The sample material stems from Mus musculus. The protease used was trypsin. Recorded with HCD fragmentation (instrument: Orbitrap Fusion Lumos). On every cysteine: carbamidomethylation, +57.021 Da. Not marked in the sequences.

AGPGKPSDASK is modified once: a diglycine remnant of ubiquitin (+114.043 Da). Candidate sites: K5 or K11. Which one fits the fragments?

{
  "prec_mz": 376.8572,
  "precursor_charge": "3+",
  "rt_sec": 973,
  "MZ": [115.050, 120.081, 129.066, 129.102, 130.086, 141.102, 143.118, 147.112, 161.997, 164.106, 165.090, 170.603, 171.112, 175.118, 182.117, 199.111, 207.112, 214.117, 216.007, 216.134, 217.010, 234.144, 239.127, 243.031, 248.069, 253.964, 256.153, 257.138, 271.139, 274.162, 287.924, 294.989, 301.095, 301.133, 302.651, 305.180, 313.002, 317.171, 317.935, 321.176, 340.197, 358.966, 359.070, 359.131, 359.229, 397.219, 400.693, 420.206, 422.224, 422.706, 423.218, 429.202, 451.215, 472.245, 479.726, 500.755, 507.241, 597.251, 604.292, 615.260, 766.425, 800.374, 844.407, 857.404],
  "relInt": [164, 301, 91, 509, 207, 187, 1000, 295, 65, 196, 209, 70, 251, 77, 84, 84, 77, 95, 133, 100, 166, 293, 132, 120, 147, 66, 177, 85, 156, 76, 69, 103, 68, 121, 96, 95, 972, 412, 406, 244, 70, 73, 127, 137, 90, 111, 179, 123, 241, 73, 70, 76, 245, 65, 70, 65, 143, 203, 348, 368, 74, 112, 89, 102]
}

Assigned site K5: AGPGK(gg)PSDASK. Modification at K5 explains y1 at 147.112, y2 at 234.144 and y6 at 604.292; modification at K11 does not.

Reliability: strong, 90%
Explained peaks: 147.112 = y1; 234.144 = y2; 305.180 = y3; 420.206 = y4; 507.241 = y5; 604.292 = y6; 302.651 = y6²⁺; 500.755 = y9²⁺; 129.066 = b2; 129.102 = y1-H2O; 130.086 = y1-NH3; 216.134 = y2-H2O